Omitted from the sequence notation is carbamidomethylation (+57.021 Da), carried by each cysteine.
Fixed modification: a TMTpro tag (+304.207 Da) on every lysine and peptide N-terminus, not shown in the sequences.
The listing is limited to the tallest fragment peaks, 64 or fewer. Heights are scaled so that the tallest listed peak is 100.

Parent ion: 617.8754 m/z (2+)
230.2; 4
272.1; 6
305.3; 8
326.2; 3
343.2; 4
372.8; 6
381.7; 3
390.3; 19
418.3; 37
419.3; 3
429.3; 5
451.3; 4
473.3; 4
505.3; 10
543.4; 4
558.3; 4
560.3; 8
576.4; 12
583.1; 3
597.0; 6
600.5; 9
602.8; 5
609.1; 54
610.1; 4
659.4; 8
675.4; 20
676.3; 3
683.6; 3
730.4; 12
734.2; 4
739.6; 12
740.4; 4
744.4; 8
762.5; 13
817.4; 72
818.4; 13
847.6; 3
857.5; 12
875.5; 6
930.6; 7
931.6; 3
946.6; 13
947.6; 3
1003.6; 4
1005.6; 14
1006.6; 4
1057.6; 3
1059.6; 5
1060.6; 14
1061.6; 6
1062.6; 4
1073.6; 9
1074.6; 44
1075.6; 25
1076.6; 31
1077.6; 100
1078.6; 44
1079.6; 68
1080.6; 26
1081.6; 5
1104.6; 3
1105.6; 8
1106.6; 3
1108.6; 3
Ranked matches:
  ISAVSLANR - 0.99
Calculated monoisotopic mass: 1233.7366 Da | Precursor mass error: -0.3 ppm | Explained intensity: 42% | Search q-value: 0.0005 | Protein: ATP-dependent RNA helicase DHX29 (DHX29, Q7Z478) | Order not shown by the fragments: none
Peak labels:
230.2; 4 n/a
272.1; 6 n/a
305.3; 8 n/a
326.2; 3 n/a
343.2; 4 y3-NH3
372.8; 6 n/a
381.7; 3 n/a
390.3; 19 a1
418.3; 37 b1
419.3; 3 b1 M+1
429.3; 5 n/a
451.3; 4 n/a
473.3; 4 y4
505.3; 10 b2
543.4; 4 n/a
558.3; 4 b3-H2O
560.3; 8 y5
576.4; 12 b3
583.1; 3 n/a
597.0; 6 n/a
600.5; 9 n/a
602.8; 5 n/a
609.1; 54 prec-H2O++
610.1; 4 n/a
659.4; 8 y6
675.4; 20 b4
676.3; 3 b4 M+1
683.6; 3 n/a
730.4; 12 y7
734.2; 4 n/a
739.6; 12 n/a
740.4; 4 n/a
744.4; 8 b5-H2O
762.5; 13 b5
817.4; 72 y8
818.4; 13 y8 M+1
847.6; 3 a6
857.5; 12 b6-H2O
875.5; 6 b6
930.6; 7 n/a
931.6; 3 n/a
946.6; 13 b7
947.6; 3 b7 M+1
1003.6; 4 n/a
1005.6; 14 n/a
1006.6; 4 n/a
1057.6; 3 n/a
1059.6; 5 n/a
1060.6; 14 b8
1061.6; 6 b8 M+1
1062.6; 4 n/a
1073.6; 9 n/a
1074.6; 44 n/a
1075.6; 25 n/a
1076.6; 31 n/a
1077.6; 100 n/a
1078.6; 44 n/a
1079.6; 68 n/a
1080.6; 26 n/a
1081.6; 5 n/a
1104.6; 3 n/a
1105.6; 8 n/a
1106.6; 3 n/a
1108.6; 3 n/a

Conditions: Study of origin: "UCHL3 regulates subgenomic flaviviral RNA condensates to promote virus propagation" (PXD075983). This sample is of Homo sapiens origin. Experimental condition: strain: HEK293; material: streptavidin pulldown of cell lysate; extract: biotinylated proteins (BASU proximity labelling, streptavidin enrichment); mixed conditions: ZIKV sfRNA-BoxB or control RNA motif, Zika virus or mock infection. enzyme=trypsin. Instrument: Q Exactive HF; fragmentation: CID. The fragment scans are low resolution (about ±0.5 m/z).